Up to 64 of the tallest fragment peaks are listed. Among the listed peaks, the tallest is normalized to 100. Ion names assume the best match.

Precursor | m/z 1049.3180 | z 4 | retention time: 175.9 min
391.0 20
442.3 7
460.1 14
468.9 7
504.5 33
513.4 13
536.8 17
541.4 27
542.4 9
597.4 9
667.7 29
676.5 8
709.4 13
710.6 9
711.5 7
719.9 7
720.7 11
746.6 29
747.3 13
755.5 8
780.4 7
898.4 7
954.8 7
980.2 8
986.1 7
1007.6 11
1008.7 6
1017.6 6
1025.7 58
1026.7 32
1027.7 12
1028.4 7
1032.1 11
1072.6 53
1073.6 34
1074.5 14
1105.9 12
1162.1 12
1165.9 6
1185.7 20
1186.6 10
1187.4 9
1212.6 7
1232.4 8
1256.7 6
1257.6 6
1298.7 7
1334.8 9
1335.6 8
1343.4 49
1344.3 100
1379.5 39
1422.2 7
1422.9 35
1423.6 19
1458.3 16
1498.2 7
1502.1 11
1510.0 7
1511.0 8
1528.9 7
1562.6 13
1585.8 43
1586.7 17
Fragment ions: 1072.6: y9 | 536.8: y9²⁺ | 1185.7: y10 | 1256.7: y11 | 1528.9: y14 | 1343.4: y25²⁺ | 1422.2: y27²⁺ | 1585.8: y31²⁺ | 442.3: b2 | 541.4: b3 | 709.4: b5 | 780.4: b6 | 391.0: b6²⁺ | 954.8: b8 | 1025.7: b9 | 597.4: b11²⁺ | 676.5: b13²⁺ | 719.9: b14²⁺ | 1510.0: b15 | 755.5: b15²⁺ | 1162.1: b22²⁺ | 1007.6: b9-H2O | 513.4: a3 | 542.4: b3+i | 1008.7: b9-H2O+i | 1026.7: b9+i | 1073.6: y9+i | 1186.6: y10+i | 1257.6: y11+i | 1511.0: b15+i
Rank 1: [TMT6plex]-VLVPAASSAPASASAPFLTQLITGSVNGTALPQC[Carbamidomethyl]LAQAER
Est. probability: 0.90
Not ruled out: -
Modifications: a TMT 6/10/11-plex tag on the N-terminus and carbamidomethylation on C34
Theoretical neutral mass: 4193.2357 Da
Precursor mass error: +1.7 ppm
Explained intensity: 49%
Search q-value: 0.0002
Source protein: Uroporphyrinogen-III synthase (PAPYR_9545, A0ABQ8UAR6)
Stretches of unproven order: V1-L2, P4-A5, P10-A11, S12-A13, P16-I22, T23-V26, N27-T29, P32-R40

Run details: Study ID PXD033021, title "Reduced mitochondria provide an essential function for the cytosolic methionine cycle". The sample analysed here came from Paratrimastix pyriformis. Recorded for this sample: material: cells; tmt channels: differential centrifugation subcellular fractions (LOPIT). Protease for the digest: trypsin. Spectra were recorded on Orbitrap Fusion using CID fragmentation. Fragment masses are of low resolution, good to about 0.5 m/z.